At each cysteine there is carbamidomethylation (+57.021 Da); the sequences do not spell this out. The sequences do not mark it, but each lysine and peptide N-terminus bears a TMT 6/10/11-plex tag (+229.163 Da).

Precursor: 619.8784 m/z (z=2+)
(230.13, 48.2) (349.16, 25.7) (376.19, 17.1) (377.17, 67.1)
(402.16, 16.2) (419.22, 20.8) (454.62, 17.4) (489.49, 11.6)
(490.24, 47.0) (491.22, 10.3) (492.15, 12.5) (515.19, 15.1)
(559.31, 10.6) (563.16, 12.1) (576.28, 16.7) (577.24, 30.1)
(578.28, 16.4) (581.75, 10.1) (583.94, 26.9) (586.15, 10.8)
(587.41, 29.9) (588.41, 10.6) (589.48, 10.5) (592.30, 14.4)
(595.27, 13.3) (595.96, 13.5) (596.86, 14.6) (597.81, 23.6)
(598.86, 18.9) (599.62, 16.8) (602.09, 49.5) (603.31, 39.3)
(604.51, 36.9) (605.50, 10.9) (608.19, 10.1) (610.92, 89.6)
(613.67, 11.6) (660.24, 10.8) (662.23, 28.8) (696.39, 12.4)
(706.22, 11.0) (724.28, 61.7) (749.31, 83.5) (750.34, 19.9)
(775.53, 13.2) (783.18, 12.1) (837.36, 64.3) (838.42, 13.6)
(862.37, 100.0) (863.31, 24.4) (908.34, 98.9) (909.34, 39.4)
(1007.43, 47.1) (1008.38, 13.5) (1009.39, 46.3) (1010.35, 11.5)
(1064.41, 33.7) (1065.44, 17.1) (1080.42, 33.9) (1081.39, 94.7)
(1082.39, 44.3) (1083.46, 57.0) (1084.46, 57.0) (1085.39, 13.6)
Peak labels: y4 at 402.16; y5 +L at 515.19; y6 +F at 662.23; y7 +S at 749.31; y8 +L at 862.37; b1 +F at 377.17; b2 +L at 490.24; b3 +S at 577.24; b4 +F at 724.28; b5 +L at 837.36; b6 +A at 908.34; b7 +V at 1007.43; b8 +G at 1064.41; b3-H2O at 559.31; b4-H2O at 706.22; a1 at 349.16; precursor-H2O++ at 610.92; b2 iso1 at 491.22; y7 iso1 at 750.34; b5 iso1 at 838.42; y8 iso1 at 863.31; b6 iso1 at 909.34; b7 iso1 at 1008.38; b8 iso1 at 1065.44
Sequence: FLSFLAVGR
Match confidence: secure
Modified residues: only the fixed ones
Elemental formula: C57[13C]4H96N13[15N]O13
Theoretical neutral mass: 1237.7386 Da
Precursor mass error: +3.0 ppm
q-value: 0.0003
From protein: Amyloid beta precursor protein binding family B member 1 (APBB1, O00213)
Residues: 608-616
Observed mass: 1237.742 Da
Order taken from the database: none

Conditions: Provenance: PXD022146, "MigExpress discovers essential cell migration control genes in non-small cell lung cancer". The sample was taken from Homo sapiens. Conditions of this sample: material: cultured cells (cell lysate); medium: RPMI with 10% FBS. Digestion of the proteins employed trypsin. Mass spectrometer Orbitrap Fusion Lumos, fragmentation CID. MS2 resolution: low (0.5 m/z tolerance).